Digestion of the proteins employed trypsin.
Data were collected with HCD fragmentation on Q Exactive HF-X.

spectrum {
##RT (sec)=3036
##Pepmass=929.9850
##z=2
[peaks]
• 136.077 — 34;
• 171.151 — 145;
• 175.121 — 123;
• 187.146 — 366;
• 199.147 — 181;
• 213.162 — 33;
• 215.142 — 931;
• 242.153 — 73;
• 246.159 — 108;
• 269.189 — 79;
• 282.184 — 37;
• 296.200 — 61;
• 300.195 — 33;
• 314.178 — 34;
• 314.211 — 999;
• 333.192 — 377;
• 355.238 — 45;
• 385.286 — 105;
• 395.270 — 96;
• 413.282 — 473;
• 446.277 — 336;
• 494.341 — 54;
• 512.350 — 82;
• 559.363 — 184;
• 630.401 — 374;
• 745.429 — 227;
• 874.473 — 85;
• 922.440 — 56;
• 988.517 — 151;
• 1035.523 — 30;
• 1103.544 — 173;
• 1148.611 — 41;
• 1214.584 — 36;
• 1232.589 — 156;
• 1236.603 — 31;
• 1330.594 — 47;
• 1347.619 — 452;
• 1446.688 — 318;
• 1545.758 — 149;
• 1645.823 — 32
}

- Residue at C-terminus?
  Arginine, i.e. R.

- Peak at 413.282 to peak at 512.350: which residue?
  For a gap of 99.068, the match is valine (V), with residue mass 99.068.

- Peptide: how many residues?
  Number of residues: 17.

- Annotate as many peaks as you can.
    171.151 internal-VV-CO
  175.121 y1
  187.146 a2
  199.147 internal-VV
  213.162 internal-LV
  215.142 b2
  246.159 y2
  296.200 b3-H2O
  314.178 internal-VVD
  314.211 b3
  333.192 y3
  385.286 a4
  395.270 b4-H2O
  413.282 b4
  446.277 y4
  494.341 b5-H2O
  512.350 b5
  559.363 y5
  630.401 y6
  745.429 y7
  874.473 y8
  988.517 y9
  1103.544 y10
  1214.584 y11-H2O
  1232.589 y11
  1330.594 y12-NH3
  1347.619 y12
  1446.688 y13
  1545.758 y14

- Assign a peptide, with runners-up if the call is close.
  TLVVVDEDNEN[+0.9840]AILSAR (99%)